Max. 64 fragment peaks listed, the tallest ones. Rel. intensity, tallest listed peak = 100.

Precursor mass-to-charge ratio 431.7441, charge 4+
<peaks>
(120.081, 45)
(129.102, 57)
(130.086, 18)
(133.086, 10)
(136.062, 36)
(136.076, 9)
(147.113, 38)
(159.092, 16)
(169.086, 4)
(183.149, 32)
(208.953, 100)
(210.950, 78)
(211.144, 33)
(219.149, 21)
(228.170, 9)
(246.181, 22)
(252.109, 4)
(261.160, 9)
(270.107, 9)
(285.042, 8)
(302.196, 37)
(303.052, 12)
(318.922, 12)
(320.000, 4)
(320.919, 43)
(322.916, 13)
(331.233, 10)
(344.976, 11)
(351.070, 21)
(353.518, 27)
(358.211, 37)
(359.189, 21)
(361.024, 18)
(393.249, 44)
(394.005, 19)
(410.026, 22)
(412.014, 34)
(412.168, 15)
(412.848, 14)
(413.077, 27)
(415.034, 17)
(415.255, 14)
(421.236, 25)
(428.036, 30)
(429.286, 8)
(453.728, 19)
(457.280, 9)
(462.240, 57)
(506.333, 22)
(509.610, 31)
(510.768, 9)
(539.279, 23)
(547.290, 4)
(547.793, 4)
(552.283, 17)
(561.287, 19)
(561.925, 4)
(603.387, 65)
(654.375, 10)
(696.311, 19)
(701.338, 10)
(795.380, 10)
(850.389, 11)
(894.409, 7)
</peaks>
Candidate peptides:
  KVFNYRDPTPLFVK (high)
Modifications: none
Formula: C83H126N20O20
Mass error: +0.9 ppm
Explained intensity: 39%
Source protein: Ribonuclease E (rne, A0A0H3CAR6)
Species: Caulobacter vibrioides
Neutral mass: 1722.947 Da
Order taken from the database: K1-V2, F3-Y5, R6-D7
Explained peaks:
  147.113 y1
  246.181 y2
  393.249 y3
  506.333 y4
  603.387 y5
  302.196 y5 2+
  358.211 y9 3+
  228.170 b2
  462.240 b7 2+
  510.768 b8 2+
  561.287 b9 2+
  129.102 y1-H2O
  130.086 y1-NH3
  211.144 b2-NH3
  453.728 b7-NH3 2+
  552.283 b9-H2O 2+
  457.280 internal-PLFV
  120.081 imm F
  136.076 imm Y

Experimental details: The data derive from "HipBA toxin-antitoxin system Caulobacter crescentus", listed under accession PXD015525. Sample: Caulobacter vibrioides NA1000. The sample: strain: NA1000; material: cells; genotype: wild type; time: exponential phase; medium: PYE; extract: SCX fraction, IMAC phosphopeptide enrichment. Digested with trypsin. Instrument = Q Exactive; fragmentation = HCD.